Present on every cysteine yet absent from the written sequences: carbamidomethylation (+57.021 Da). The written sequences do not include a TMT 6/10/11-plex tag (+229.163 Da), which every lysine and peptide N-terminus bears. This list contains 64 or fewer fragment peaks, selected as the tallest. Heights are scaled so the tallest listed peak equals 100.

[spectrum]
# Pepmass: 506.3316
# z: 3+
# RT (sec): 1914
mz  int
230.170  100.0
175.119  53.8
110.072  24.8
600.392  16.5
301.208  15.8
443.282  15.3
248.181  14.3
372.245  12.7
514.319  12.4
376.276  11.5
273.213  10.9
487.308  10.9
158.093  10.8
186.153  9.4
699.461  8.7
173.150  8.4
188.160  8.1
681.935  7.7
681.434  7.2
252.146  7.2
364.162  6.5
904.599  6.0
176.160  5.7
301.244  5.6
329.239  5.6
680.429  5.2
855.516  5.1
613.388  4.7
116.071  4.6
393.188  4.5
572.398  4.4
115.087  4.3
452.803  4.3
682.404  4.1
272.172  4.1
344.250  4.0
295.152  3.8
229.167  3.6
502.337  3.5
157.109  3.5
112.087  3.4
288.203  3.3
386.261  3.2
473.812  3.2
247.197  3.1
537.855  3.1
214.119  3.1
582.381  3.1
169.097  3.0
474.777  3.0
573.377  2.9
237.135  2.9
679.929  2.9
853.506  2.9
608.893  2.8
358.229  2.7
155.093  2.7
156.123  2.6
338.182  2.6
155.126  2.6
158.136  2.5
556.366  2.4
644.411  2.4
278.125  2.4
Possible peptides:
#1 AAAAVGGGKK (firm, 99%)
Modified residues: only the fixed ones
Molecular formula: C59[13C]12H124N15[15N]3O17
Monoisotopic mass: 1515.9705 Da
Mass error: +1.6 ppm
Intensity explained: 40%
Measured neutral mass: 1515.973 Da
Residues the ladder does not order: G6-K9
Ions assigned:
ion	m/z
y1	376.276
y5	904.599
y5^2	452.803
y6^2	502.337
y7^2	537.855
y8^2	573.377
y9^2	608.893
b1	301.208
b2	372.245
b3	443.282
b4	514.319
b5	613.388
a1	273.213
a2	344.250
internal AAA	214.119
intact tag	230.170

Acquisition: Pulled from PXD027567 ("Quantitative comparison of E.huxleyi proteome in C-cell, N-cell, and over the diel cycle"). The material is from Emiliania huxleyi. The digesting enzyme was trypsin. Precursors were fragmented using HCD; instrument: Q Exactive HF.